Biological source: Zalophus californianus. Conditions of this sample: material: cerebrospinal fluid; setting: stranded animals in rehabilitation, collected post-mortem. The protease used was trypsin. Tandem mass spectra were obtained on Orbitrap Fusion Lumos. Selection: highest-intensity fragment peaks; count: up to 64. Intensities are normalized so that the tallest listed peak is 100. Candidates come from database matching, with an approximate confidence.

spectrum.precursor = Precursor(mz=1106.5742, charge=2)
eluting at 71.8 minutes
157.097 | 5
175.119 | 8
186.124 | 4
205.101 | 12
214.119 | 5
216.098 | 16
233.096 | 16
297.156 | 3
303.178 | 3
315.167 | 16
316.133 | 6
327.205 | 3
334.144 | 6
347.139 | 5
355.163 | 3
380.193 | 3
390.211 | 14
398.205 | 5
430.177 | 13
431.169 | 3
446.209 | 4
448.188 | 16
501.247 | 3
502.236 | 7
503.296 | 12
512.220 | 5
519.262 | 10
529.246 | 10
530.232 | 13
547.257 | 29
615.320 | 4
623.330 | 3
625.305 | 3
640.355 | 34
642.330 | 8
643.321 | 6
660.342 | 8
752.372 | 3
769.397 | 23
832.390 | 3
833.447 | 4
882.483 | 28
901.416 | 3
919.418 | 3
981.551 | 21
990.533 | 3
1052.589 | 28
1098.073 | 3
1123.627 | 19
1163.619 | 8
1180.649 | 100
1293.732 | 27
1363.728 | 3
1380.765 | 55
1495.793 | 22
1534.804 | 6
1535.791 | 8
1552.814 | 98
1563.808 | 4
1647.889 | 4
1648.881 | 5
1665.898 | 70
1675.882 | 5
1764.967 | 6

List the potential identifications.
TMTNVLGDSIGAAVIEHLSQR
ID confidence: very high
Other possibilities: none in contention

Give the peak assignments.
m/z 175.119: y1
m/z 186.124: internal NV-CO
m/z 205.101: a2
m/z 214.119: internal NV
m/z 216.098: internal TN
m/z 233.096: b2
m/z 297.156: internal TNV-H2O
m/z 303.178: y2
m/z 315.167: internal TNV
m/z 316.133: b3-H2O
m/z 327.205: internal NVL
m/z 334.144: b3
m/z 347.139: internal MTN
m/z 380.193: internal IEH
m/z 390.211: y3
m/z 430.177: b4-H2O
m/z 446.209: internal MTNV
m/z 448.188: b4
m/z 503.296: y4
m/z 519.262: a5
m/z 529.246: b5-H2O
m/z 530.232: b5-NH3
m/z 547.257: b5
m/z 623.330: y5-NH3
m/z 640.355: y5
m/z 642.330: b6-H2O
m/z 643.321: b6-NH3
m/z 660.342: b6
m/z 752.372: y6-NH3
m/z 769.397: y6
m/z 832.390: b8
m/z 833.447: y16++
m/z 882.483: y7
m/z 901.416: b9-H2O
m/z 919.418: b9
m/z 981.551: y8
m/z 990.533: y19++
m/z 1052.589: y9
m/z 1098.073: precursor-NH3++
m/z 1123.627: y10
m/z 1163.619: y11-NH3
m/z 1180.649: y11
m/z 1293.732: y12
m/z 1363.728: y13-NH3
m/z 1380.765: y13
m/z 1495.793: y14
m/z 1534.804: y15-H2O
m/z 1535.791: y15-NH3
m/z 1552.814: y15
m/z 1647.889: y16-H2O
m/z 1648.881: y16-NH3
m/z 1665.898: y16
m/z 1764.967: y17